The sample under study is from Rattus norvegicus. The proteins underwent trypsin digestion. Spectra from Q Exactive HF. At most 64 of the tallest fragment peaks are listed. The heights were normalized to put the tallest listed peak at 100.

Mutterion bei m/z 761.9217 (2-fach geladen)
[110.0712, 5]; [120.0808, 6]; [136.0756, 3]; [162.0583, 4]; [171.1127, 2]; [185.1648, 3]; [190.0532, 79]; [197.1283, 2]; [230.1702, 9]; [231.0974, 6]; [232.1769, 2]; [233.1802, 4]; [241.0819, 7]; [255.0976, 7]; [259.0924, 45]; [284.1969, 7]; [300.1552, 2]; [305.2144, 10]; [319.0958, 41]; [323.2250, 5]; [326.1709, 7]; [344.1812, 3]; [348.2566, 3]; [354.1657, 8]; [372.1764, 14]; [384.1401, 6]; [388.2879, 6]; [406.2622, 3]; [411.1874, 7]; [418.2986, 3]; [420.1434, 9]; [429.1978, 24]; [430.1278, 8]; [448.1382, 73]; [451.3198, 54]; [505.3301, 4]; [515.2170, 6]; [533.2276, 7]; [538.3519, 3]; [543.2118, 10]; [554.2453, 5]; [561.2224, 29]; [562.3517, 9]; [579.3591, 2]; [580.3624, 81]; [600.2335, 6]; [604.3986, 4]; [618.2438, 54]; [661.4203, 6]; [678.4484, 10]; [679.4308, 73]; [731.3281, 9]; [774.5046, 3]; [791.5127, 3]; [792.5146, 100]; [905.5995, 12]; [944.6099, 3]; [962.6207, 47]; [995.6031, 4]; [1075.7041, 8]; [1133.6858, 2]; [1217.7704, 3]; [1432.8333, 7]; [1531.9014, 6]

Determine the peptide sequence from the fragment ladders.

From precursor m/z 761.9217 and charge 2+, the neutral mass comes to 1521.829 Da.

y-ion series, C-terminus onward, starting at 19.018 (water plus a proton):
y1 451.3198: +432.3020 = K(+304.21)
y2 580.3624: +129.0426 = E
y3 679.4308: +99.0684 = V
y4 792.5146: +113.0838 = L/I
y5 905.5995: +113.0849 = L/I
y6 962.6207: +57.0212 = G
y7 1075.7041: +113.0834 = L/I
From the end of the y ladder to the whole peptide (MH+): 447.13 = a gap of unknown composition

b ions in order from the N-terminus, measured from a proton (1.007):
b1 190.0532: +189.0459 = M(+15.99) with the terminal +42.01
b2 319.0958: +129.0426 = E
b3 448.1382: +129.0424 = E
b4 561.2224: +113.0842 = L/I
b5 618.2438: +57.0214 = G
b6 731.3281: +113.0843 = L/I

(+42.01)-M(+15.99)EEIGILVEK(+304.21) is the matched peptide, and its calculated mass is 1521.828 Da. The mass differences alone cannot distinguish L from I.

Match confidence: near certain, 99%
Labelled peaks: 162.0583 (a1) | 171.1127 (internal-IG) | 190.0532 (b1) | 231.0974 (internal-EE-CO) | 241.0819 (internal-EE-H2O) | 255.0976 (b2-CH4SO) | 259.0924 (internal-EE) | 284.1969 (internal-IGI) | 300.1552 (internal-EIG) | 305.2144 (tag ion) | 319.0958 (b2) | 354.1657 (internal-EEI-H2O) | 372.1764 (internal-EEI) | 384.1401 (b3-CH4SO) | 420.1434 (a3) | 429.1978 (internal-EEIG) | 430.1278 (b3-H2O) | 448.1382 (b3) | 451.3198 (y1) | 533.2276 (a4) | 538.3519 (y7++) | 543.2118 (b4-H2O) | 554.2453 (b5-CH4SO) | 561.2224 (b4) | 562.3517 (y2-H2O) | 580.3624 (y2) | 600.2335 (b5-H2O) | 618.2438 (b5) | 661.4203 (y3-H2O) | 679.4308 (y3) | 731.3281 (b6) | 774.5046 (y4-H2O) | 792.5146 (y4) | 905.5995 (y5) | 944.6099 (y6-H2O) | 962.6207 (y6) | 1075.7041 (y7)